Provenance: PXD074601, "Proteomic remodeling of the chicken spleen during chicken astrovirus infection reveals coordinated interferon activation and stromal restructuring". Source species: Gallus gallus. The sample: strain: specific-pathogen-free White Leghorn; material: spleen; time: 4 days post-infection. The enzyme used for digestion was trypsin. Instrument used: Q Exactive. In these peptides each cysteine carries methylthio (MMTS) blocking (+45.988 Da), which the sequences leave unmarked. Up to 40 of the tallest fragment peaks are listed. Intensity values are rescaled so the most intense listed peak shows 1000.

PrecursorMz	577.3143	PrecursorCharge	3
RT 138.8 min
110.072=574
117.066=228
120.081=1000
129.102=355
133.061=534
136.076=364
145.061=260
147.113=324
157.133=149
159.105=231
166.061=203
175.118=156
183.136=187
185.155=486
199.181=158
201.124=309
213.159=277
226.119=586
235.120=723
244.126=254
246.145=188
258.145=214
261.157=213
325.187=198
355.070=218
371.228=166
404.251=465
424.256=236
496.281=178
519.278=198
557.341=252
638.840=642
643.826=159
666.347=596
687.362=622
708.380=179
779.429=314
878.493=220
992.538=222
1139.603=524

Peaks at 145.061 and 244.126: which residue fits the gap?
Gap 99.065: valine (V), residue mass 99.068.

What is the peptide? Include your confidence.
GSVLPHFNVLFDGLSK
Posterior probability: 99%
Alternative assignments: nothing close

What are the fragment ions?
120.081 immonium F; 235.120 int(PH); 638.840 y11(2+); 687.362 y12(2+); 666.347 y6; 226.119 b3-H2O; 110.072 immonium H; 1139.603 y10; 404.251 y4; 129.102 y1-H2O; 147.113 y1; 779.429 y7; 201.124 int(LS); 213.159 int(VL); 145.061 b2; 244.126 b3; 117.066 a2; 992.538 y9; 878.493 y8; 258.145 int(GLS); 261.157 int(LF); 519.278 y5; 708.380 int(PHFNVL)

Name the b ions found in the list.
b2 and b3.

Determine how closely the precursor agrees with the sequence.
Computed m/z 577.3139, giving +0.7 ppm error.

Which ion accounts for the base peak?
m/z 120.081 is assigned as immonium F, that is, the immonium ion of phenylalanine.